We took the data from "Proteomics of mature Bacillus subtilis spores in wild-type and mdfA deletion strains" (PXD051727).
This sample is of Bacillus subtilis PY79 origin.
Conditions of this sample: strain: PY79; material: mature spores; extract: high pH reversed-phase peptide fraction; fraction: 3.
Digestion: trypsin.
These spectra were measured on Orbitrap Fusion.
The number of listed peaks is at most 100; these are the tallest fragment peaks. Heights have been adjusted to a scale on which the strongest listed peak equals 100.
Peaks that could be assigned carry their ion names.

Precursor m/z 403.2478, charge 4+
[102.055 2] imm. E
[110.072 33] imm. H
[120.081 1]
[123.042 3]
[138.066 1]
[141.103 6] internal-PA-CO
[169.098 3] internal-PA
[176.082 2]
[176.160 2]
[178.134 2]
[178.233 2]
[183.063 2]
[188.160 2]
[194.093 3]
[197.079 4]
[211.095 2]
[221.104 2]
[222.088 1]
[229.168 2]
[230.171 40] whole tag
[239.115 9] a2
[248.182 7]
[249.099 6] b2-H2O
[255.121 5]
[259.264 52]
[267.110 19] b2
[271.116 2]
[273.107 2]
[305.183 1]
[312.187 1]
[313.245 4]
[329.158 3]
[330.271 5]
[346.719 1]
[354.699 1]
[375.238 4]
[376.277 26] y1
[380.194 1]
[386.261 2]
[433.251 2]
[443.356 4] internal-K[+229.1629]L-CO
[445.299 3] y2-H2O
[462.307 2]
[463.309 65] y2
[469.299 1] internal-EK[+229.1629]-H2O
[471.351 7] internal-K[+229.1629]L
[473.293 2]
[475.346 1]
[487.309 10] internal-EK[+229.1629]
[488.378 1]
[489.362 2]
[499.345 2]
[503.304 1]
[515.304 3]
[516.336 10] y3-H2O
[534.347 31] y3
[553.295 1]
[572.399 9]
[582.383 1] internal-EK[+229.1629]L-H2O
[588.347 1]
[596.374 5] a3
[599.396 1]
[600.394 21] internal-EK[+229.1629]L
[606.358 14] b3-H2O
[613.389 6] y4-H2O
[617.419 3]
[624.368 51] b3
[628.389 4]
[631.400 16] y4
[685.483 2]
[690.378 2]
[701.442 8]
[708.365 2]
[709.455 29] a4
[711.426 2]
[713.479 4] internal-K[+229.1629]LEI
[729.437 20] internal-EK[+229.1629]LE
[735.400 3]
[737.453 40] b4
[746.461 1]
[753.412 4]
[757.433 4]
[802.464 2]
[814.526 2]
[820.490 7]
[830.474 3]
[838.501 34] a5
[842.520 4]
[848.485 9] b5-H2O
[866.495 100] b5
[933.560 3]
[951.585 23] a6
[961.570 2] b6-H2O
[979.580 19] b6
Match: HEK[+229.1629]LEIPASK[+229.1629]
P(correct): 99%
Not ruled out: none close
Modifications: a TMT 6/10/11-plex tag on K3 and a TMT 6/10/11-plex tag on K10 | Intensity explained: 76% | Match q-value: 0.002 | Source protein: Small ribosomal subunit protein uS8 (rpsH, P12879) | Protein positions: 22-31 | Measured neutral mass: 1608.962 Da | Order not fixed by the main ion series: H1-E2